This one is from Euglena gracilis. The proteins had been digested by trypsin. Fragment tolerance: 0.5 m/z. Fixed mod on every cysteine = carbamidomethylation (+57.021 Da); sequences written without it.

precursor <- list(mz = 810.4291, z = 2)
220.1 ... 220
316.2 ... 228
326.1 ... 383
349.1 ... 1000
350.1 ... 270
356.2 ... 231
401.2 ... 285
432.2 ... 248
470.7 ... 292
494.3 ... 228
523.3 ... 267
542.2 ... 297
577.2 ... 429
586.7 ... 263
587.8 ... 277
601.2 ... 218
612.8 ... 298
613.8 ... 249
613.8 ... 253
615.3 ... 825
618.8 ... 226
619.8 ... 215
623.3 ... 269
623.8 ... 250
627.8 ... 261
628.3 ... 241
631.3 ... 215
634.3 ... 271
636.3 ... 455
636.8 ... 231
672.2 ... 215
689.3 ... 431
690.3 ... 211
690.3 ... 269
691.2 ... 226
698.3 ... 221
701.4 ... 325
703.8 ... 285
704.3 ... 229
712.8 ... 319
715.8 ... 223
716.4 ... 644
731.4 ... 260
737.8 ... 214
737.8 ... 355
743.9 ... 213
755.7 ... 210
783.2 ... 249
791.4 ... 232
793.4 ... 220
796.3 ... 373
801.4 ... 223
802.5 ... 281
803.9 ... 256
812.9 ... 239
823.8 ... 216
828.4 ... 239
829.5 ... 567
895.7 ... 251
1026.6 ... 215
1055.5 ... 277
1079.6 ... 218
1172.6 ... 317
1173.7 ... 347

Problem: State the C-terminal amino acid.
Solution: Asparagine (N)

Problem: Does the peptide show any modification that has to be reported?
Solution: Reportable modification: yes; a diglycine remnant of ubiquitin on K5.

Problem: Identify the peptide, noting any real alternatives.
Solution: TLTGK(gg)TITLEVESN (prob. 99%)

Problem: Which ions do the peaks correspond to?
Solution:
* 220.1 = y2
* 316.2 = b3
* 349.1 = y3
* 350.1 = y3 13C
* 577.2 = y5
* 615.3 = b5
* 636.3 = b11^2+
* 690.3 = y6
* 698.3 = b6-H2O
* 716.4 = b6
* 791.4 = y7
* 801.4 = precursor-H2O^2+
* 829.5 = b7
* 1026.6 = b9-NH3
* 1172.6 = b10